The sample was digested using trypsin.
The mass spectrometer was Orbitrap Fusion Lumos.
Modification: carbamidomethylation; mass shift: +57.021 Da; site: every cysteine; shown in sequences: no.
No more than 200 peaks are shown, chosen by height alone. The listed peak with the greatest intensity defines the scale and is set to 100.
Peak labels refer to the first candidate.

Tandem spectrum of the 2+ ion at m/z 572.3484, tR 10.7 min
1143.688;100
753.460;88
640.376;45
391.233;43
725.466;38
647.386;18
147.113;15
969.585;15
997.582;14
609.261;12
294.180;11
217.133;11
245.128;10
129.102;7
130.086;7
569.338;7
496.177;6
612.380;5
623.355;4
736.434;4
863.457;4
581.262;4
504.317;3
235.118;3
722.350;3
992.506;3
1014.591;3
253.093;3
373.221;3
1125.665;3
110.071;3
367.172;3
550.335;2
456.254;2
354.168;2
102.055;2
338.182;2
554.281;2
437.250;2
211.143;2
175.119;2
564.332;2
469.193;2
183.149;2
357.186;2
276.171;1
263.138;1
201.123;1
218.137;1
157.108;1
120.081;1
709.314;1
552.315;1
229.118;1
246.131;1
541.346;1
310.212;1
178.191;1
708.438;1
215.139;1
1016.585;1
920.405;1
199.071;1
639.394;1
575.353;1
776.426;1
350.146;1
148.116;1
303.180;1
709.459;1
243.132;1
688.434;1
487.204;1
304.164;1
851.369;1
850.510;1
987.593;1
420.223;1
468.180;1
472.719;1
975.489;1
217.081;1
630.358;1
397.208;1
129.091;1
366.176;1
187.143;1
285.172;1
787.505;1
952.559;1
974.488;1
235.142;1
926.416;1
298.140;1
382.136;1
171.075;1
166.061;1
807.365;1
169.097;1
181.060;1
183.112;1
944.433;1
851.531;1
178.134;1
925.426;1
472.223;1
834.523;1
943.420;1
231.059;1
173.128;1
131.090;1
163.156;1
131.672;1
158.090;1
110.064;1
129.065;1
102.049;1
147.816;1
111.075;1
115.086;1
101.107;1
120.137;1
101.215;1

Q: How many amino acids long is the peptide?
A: Peptide length = 10 residues.

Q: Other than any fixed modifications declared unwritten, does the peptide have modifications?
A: No, none to report.

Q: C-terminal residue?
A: K = lysine.

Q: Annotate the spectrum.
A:
147.113 → y1
294.180 → y2
391.233 → y3
504.317 → y4
575.353 → y5
688.434 → y6
787.505 → y7
987.593 → y9
357.186 → b3
456.254 → b4
569.338 → b5
285.172 → b5^2
640.376 → b6
753.460 → b7
850.510 → b8
997.582 → b9
129.102 → y1-H2O
130.086 → y1-NH3
373.221 → y3-H2O
552.315 → b5-NH3
276.171 → b5-H2O^2
623.355 → b6-NH3
736.434 → b7-NH3
541.346 → a5
612.380 → a6
725.466 → a7
969.585 → a9
1143.688 → precursor
183.149 → int(LP-CO)
201.123 → int(EV-CO)
211.143 → int(LP)
217.133 → int(PF-CO)
229.118 → int(EV)
245.128 → int(PF)
101.107 → imm K
102.055 → imm E
120.081 → imm F
131.090 → y1-NH3 13C
148.116 → y1 13C
218.137 → int(PF-CO) 13C
246.131 → int(PF) 13C

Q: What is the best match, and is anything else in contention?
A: RAEVLALPFK
Assignment confidence: 0.99

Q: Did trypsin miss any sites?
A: 1 altogether: after R1.

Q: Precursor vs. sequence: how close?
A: The error is +0.9 ppm, given a calculated m/z of 572.3479.

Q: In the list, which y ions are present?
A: y1, y2, y3, y4, y5, y6, y7 and y9.